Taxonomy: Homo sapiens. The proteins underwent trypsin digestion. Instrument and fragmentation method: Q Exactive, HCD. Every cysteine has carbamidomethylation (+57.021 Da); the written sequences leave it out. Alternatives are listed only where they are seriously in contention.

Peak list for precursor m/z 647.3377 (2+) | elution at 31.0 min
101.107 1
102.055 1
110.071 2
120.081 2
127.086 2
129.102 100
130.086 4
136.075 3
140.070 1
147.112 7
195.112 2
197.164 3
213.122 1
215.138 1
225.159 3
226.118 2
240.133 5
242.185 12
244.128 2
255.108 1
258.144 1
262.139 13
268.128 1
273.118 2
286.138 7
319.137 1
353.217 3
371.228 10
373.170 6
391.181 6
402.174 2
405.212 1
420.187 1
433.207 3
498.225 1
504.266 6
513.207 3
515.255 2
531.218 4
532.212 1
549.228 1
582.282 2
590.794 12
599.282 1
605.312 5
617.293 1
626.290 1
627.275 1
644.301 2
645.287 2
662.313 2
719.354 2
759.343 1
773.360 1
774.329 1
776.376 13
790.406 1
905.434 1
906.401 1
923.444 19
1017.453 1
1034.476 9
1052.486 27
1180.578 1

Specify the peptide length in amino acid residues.
A total of 11 residues.

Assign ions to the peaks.
147.112 y1; 262.139 y2; 391.181 y3; 504.266 y4; 605.312 y5; 719.354 y6; 776.376 y7; 923.444 y8; 1052.486 y9; 1180.578 y10; 590.794 y10²⁺; 242.185 b2; 371.228 b3; 790.406 b7; 129.102 y1-H2O; 130.086 y1-NH3; 244.128 y2-H2O; 373.170 y3-H2O; 759.343 y7-NH3; 905.434 y8-H2O; 1034.476 y9-H2O; 582.282 y10-NH3²⁺; 225.159 b2-NH3; 353.217 b3-H2O; 215.138 int(TL); 240.133 int(KE-H2O); 255.108 int(GNT-H2O); 258.144 int(KE); 273.118 int(GNT); 319.137 int(FGN); 405.212 int(KEF); 420.187 int(FGNT); 101.107 imm K; 102.055 imm E; 120.081 imm F

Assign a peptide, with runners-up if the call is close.
LKEFGNTLEDK [0.99]

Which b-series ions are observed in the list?
b2, b3 and b7.

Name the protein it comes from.
Apolipoprotein C-I (APOC1, P02654), residues 37 to 47.

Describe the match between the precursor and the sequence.
Computed m/z 647.3379, giving -0.3 ppm error.